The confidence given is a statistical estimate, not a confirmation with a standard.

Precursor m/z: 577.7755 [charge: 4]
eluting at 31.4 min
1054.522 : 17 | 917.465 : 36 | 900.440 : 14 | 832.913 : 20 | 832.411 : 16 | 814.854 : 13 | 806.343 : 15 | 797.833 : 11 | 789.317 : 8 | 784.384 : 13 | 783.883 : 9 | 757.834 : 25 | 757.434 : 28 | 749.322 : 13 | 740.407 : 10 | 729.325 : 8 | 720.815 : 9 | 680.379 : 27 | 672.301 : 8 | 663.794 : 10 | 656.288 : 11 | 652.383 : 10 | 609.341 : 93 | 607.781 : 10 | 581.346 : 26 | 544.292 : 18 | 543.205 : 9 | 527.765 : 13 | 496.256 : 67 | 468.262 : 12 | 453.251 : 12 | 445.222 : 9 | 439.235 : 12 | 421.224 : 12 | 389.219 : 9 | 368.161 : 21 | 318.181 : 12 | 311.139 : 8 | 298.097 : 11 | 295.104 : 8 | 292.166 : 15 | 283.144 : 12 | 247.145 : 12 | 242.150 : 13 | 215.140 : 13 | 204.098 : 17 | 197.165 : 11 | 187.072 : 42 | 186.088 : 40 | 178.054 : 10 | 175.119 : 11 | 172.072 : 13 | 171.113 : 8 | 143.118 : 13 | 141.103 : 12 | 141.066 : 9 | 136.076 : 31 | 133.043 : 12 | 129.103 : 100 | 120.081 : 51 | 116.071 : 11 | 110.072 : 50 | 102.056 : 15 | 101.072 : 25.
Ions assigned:
ion	m/z
y(2) +QG	204.098
y(7)	757.434
y(8) +C[+57.0215]	917.465
y(9) +H	1054.522
y(9)(2+)	527.765
y(10)(2+) +C[+57.0215]	607.781
y(11)(2+) +E	672.301
y(12)(2+) +N	729.325
y(13)(2+) +G	757.834
y(14)(2+) +N	814.854
b(2) +KY	292.166
b(3) +F	439.235
b(4) +G	496.256
b(5) +L	609.341
b(6) +A	680.379
y(2)-H2O	186.088
y(2)-NH3	187.072
y(7)-NH3	740.407
y(8)-NH3	900.440
y(11)-NH3(2+)	663.794
y(12)-NH3(2+)	720.815
y(13)-NH3(2+)	749.322
y(14)-NH3(2+)	806.343
b(3)-H2O	421.224
a(4)	468.262
a(5)	581.346
a(6)	652.383
internal-GL-CO	143.118
internal-GL	171.113
internal-NG	172.072
internal-LQ	242.150
internal-YF-CO	283.144
internal-C[+57.0215]H	298.097
internal-YF	311.139
internal-FGL	318.181
internal-YFG	368.161
internal-FGLA	389.219
imm(Q)	101.072
imm(E)	102.056
imm(H)	110.072
imm(F)	120.081
imm(C(cam))	133.043
imm(Y)	136.076
Peptide: KYFGLANGNEC[+57.0215]HC[+57.0215]GNRILQG
Probability correct: 99%
Other contenders: n/a
Modified residues: carbamidomethylation on C11 and carbamidomethylation on C13
Calculated monoisotopic mass: 2307.0637 Da
Precursor mass error: +4.0 ppm
Stretches of unproven order: K1-Y2, G14-L18, Q19-G20

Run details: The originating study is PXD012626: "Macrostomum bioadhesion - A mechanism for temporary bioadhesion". The sample comes from Macrostomum lignano. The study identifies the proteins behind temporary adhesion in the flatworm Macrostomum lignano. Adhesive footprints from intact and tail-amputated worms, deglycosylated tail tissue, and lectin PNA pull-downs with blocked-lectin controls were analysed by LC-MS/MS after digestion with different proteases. Sample conditions: strain: DV1; material: tail tissue; extract: deglycosylated. Proteins were proteolysed with Lys-N. The fragmentation method was HCD, and the measurements were made on Q Exactive.